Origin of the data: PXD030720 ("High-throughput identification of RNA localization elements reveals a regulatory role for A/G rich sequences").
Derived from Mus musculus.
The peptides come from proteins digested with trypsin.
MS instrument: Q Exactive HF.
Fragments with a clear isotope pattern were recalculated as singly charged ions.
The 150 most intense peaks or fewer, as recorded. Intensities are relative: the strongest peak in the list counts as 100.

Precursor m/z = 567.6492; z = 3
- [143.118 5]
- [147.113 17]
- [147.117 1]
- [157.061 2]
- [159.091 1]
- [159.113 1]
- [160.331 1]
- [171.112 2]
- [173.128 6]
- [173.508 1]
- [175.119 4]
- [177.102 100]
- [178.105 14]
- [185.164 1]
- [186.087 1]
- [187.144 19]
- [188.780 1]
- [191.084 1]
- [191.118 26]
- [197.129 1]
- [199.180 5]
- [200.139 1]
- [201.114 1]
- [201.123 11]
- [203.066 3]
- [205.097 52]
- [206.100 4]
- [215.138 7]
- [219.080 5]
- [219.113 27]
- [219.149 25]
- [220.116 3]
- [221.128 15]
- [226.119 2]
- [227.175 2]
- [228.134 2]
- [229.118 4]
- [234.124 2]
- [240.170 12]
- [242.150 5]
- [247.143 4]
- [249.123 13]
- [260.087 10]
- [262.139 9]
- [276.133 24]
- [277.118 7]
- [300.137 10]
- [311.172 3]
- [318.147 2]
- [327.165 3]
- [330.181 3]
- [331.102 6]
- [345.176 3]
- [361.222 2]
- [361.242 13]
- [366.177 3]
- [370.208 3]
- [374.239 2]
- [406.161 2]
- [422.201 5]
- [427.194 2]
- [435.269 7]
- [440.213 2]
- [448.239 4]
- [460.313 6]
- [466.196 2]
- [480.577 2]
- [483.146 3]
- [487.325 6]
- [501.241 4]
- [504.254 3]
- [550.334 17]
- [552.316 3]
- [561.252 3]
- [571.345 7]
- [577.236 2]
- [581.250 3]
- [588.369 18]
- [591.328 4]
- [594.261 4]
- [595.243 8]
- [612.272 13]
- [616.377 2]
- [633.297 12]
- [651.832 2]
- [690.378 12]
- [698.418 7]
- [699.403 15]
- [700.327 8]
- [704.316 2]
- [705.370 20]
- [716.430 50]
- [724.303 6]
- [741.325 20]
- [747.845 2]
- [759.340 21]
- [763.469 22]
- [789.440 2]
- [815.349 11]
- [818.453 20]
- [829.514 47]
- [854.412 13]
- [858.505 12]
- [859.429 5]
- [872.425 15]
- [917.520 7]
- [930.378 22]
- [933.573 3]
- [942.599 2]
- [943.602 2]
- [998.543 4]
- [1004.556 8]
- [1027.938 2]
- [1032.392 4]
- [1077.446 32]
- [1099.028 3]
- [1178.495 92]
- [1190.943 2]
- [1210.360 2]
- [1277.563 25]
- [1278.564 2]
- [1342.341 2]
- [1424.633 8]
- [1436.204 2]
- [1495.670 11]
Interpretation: GPSGQGQFLIQQVTLK, near certain
Precursor mass error: +0.0 ppm; Backbone bonds with an ion: 9 of 15; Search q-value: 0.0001; Protein's organism: Mus musculus
Fragment matches: 147.113 [y1], 361.242 [y3], 370.208 [internal-IQQ], 427.194 [b5], 460.313 [y4], 571.345 [y5-NH3], 588.369 [y5], 594.261 [b7-H2O], 595.243 [b7-NH3], 612.272 [b7], 698.418 [y6-H2O], 699.403 [y6-NH3], 716.430 [y6], 741.325 [b8-H2O], 759.340 [b8], 829.514 [y7], 854.412 [b9-H2O], 872.425 [b9], 942.599 [y8]